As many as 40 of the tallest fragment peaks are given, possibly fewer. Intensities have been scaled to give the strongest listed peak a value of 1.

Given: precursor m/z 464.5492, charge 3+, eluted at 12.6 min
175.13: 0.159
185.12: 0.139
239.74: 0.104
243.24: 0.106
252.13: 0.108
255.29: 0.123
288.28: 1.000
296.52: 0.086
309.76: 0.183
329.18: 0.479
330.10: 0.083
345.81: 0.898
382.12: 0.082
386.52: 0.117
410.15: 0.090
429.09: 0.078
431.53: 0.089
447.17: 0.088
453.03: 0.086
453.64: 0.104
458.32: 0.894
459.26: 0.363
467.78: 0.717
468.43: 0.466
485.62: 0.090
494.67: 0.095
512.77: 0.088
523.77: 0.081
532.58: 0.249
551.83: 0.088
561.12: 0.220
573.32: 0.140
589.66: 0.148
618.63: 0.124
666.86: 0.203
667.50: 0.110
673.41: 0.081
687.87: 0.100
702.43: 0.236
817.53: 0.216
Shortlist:
1. RRFDDEDEGPR (prob. 0.99)
PTMs: none
Chemical formula: C56H86N20O22
Calculated mass: 1390.6226 Da
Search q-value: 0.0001
Source protein: Uncharacterized protein (KEC54_11405, A0AAX3WN23)
Protein positions: 68-78
Protein's organism: Methylorubrum extorquens
Neutral mass: 1390.626 Da
Identified fragments: 288.28: b4^2+, 345.81: b5^2+, 458.32: y4, 467.78: b7^2+, 329.18: y3, 459.26: y4 isotope, 532.58: b8^2+, 702.43: y6, 561.12: b9^2+, 817.53: y7, 175.13: y1, 573.32: y5, 618.63: y10^2+, 255.29: y2-NH3, 410.15: b6^2+, 551.83: b9-H2O^2+

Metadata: In terms of species, the sample is from Methylorubrum extorquens PA1. The sample: strain: PA1; material: bacterial cells. Peptides were generated by digestion with trypsin. Acquisition details: instrument Orbitrap Fusion, fragmentation HCD. Expect fragment mass errors of up to 0.5 m/z.